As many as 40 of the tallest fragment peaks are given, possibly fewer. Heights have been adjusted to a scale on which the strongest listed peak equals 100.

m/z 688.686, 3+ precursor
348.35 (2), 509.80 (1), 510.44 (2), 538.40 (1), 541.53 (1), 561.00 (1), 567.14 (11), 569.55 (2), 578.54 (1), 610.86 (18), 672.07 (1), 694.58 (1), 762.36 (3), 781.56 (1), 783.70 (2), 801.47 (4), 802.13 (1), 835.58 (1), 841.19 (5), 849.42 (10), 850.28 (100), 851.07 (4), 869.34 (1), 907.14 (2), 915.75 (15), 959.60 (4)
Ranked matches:
1. FSMPGFK[Label:13C(6)15N(2)]GEGPEVDVNLPK[Label:13C(6)15N(2)]: 90%
Theoretical neutral mass: 2063.0369 Da | Taxon: Mus musculus
Peak labels:
348.35 2 n/a
509.80 1 n/a
510.44 2 n/a
538.40 1 n/a
541.53 1 n/a
561.00 1 n/a
567.14 11 y16^3+
569.55 2 n/a
578.54 1 n/a
610.86 18 y17^3+
672.07 1 n/a
694.58 1 n/a
762.36 3 n/a
781.56 1 n/a
783.70 2 n/a
801.47 4 y15^2+
802.13 1 n/a
835.58 1 n/a
841.19 5 n/a
849.42 10 n/a
850.28 100 y16^2+ or b16^2+
851.07 4 n/a
869.34 1 n/a
907.14 2 n/a
915.75 15 y17^2+
959.60 4 n/a

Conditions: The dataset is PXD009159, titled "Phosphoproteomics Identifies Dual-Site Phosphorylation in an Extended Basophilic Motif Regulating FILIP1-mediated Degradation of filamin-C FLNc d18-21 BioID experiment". The sample comes from Mus musculus. The sample: strain: C2; material: myotubes; treatment: electrical pulse stimulation 4 h; time: differentiation day 4; extract: streptavidin pull-down of biotinylated proteins; mixed conditions: BirA* control, BirA*-FLNc d18-21 with biotin, BirA*-FLNc d18-21 without biotin. The digest was prepared with trypsin. These spectra were measured on LTQ Orbitrap Elite. MS2 resolution: low (0.5 m/z tolerance).